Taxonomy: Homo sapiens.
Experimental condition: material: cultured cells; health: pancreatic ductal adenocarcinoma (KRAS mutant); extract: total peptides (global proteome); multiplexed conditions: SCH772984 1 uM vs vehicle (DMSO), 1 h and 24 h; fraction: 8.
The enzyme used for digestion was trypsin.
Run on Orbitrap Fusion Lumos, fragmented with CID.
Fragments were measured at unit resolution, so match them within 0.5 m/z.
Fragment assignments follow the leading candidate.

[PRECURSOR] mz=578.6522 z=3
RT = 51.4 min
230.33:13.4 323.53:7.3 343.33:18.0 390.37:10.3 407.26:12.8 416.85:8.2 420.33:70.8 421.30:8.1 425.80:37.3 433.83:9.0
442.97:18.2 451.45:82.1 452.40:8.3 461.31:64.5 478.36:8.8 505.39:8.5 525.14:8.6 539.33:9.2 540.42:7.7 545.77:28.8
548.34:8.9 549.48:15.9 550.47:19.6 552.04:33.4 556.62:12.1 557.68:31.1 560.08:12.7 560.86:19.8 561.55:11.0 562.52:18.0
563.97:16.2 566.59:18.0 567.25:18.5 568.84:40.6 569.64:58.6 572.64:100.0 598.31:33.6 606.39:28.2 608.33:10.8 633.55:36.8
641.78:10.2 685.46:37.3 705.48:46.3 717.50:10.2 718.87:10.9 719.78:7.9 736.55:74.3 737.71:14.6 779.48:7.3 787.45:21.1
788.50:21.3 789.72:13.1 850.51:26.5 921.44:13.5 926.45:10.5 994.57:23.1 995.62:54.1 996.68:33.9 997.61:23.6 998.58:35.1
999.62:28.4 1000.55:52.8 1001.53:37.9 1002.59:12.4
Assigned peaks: 451.45 (y1 +K(tmtpro)); 598.31 (y2 +M(ox)); 685.46 (y3 +S); 343.33 (y3++); 407.26 (y4++ +Q); 442.97 (y5++ +A); 478.36 (y6++ +A); 779.48 (b4); 850.51 (b5 +A); 425.80 (b5++); 921.44 (b6 +A); 461.31 (b6++); 568.84 (b8++ +QS); 416.85 (b5-H2O++); 560.08 (b8-H2O++); 633.55 (b9-H2O++); 572.64 (prec-H2O+++); 452.40 (y1 isotope)
Plausible peptides:
1. (tmtpro)-TMELAAQSM(ox)K(tmtpro): 99%
Modifications: a TMTpro tag on the N-terminus, oxidation on M9 and a TMTpro tag on K10 | Formula: C61[13C]14H130N14[15N]4O23S2 | Monoisotopic mass: 1732.9349 Da | From protein: Charged multivesicular body protein 4a (CHMP4A, Q9BY43) | Residues: 105-114 | Neutral mass: 1732.935 Da | Residues the ladder does not order: T1-L4